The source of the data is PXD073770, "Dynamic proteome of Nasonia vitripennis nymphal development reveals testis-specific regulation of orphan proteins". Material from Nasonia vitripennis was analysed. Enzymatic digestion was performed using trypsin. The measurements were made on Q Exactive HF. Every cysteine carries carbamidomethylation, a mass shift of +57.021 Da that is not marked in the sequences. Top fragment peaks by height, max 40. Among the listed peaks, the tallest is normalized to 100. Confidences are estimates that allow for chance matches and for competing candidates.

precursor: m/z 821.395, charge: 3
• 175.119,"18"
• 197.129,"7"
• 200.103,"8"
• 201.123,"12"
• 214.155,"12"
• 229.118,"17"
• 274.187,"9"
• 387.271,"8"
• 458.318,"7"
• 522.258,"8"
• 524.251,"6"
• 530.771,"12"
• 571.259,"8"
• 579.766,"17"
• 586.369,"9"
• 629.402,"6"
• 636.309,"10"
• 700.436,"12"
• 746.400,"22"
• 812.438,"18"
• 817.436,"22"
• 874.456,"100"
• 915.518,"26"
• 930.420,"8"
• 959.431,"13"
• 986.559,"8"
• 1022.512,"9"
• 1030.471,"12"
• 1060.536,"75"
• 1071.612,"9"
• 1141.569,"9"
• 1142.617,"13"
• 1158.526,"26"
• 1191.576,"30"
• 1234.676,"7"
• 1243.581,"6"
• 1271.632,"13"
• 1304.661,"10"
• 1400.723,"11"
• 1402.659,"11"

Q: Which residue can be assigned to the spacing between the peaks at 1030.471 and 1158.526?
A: Subtraction gives 128.055, which matches the residue mass of glutamine (Q) (128.059).

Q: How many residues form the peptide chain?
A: Length: 22 residues.

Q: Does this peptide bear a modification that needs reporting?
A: No, there is none to report.

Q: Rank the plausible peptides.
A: LDAEKDASEAQLMWGACQALVR [confident, 99%]

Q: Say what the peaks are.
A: 874.456 y8 | 1060.536 y9 | 1191.576 y10 | 1158.526 b11 | 817.436 y7 | 746.400 y6 | 175.119 y1 | 229.118 b2 | 579.766 b11++ | 959.431 b9 | 1030.471 b10 | 201.123 a2 | 530.771 y9++ | 1402.659 b13 | 636.309 b12++ | 1304.661 y11 | 586.369 y5 | 274.187 y2 | 522.258 y9-NH3++ | 200.103 int. AQ | 387.271 y3 | 571.259 b11-NH3++